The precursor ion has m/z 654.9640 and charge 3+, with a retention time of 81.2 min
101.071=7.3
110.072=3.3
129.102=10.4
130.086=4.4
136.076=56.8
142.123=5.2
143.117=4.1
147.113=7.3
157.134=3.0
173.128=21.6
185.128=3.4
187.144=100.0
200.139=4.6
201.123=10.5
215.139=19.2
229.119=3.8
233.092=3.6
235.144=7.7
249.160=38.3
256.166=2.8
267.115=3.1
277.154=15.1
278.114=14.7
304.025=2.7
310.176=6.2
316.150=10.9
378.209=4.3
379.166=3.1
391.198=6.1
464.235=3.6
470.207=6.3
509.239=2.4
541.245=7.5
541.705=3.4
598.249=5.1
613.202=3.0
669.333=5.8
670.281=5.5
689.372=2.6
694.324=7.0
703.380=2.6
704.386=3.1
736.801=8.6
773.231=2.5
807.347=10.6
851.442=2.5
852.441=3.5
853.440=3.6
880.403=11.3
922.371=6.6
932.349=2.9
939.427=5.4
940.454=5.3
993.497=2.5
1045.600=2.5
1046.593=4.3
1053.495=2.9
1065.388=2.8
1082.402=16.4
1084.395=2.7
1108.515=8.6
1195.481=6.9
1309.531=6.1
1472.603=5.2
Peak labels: y(1) +K at 147.113; y(2) +Y at 310.176; y(3) +C(cam) at 470.207; y(4) +A at 541.245; y(5) +E at 670.281; y(6) +H at 807.347; y(7) +D at 922.371; y(8) +C(cam) at 1082.402; y(8)²⁺ at 541.705; y(9) +I at 1195.481; y(9)²⁺ at 598.249; y(10) +N at 1309.531; y(11) +Y at 1472.603; y(11)²⁺ at 736.801; b(2) +TI at 215.139; y(1)-H2O at 129.102; y(1)-NH3 at 130.086; a(2) at 187.144; int. IY-CO at 249.160; int. IY at 277.154; int. YN at 278.114; int. IYN at 391.198; immonium H at 110.072; immonium Y at 136.076
Best match: TIYIYNIC(cam)DHEAC(cam)YK - secure, 99%
Modified residues: carbamidomethylation on C8 and carbamidomethylation on C13
Formula: C87H127N21O27S2
Protein's organism: Helicobacter cinaedi
Measured neutral mass: 1961.870 Da
Probable second peptide in the scan: SIDIWTETSEK [z=2] - b(2) at 201.123; b(3) at 316.150; y(4) at 464.235; y(6) at 694.324; y(7) at 880.403; y(9) at 1108.515

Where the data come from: Source species: Helicobacter cinaedi CCUG 18818 = ATCC BAA-847. Experimental condition: strain: ATCC BAA-847. Proteins were proteolysed with trypsin. Instrument for these spectra: Q Exactive HF.